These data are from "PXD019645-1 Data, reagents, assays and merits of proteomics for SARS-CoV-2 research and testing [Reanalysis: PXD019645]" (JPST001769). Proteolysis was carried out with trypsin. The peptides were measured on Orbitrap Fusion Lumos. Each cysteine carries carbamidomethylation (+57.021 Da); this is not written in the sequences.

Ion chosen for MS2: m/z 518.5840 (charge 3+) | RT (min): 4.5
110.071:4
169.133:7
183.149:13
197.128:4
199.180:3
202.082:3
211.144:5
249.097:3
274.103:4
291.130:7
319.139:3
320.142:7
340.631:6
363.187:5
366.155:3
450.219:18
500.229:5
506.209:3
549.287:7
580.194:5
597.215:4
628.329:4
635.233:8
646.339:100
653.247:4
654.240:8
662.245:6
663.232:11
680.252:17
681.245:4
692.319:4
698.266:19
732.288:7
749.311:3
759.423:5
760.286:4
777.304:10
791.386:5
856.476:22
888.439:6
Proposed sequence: QHNCGTPLPVSSEK
Match confidence: near certain
Modified residues: only the fixed ones
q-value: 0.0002
Observed mass: 1552.730 Da
Residues the ladder does not order: Q1-G5, S12-K14
Labelled peaks:
646.339,y6
856.476,y8
698.266,b6
450.219,y4
680.252,b6-H2O
183.149,int(PL-CO)
777.304,b7-H2O
549.287,y5
169.133,int(PV-CO)
340.631,b6-H2O++
759.423,y7
211.144,int(PL)
363.187,y3
580.194,b5-NH3
628.329,y6-H2O
681.245,b6-NH3
110.071,Imm-H
597.215,b5
197.128,int(PV)
249.097,b2-NH3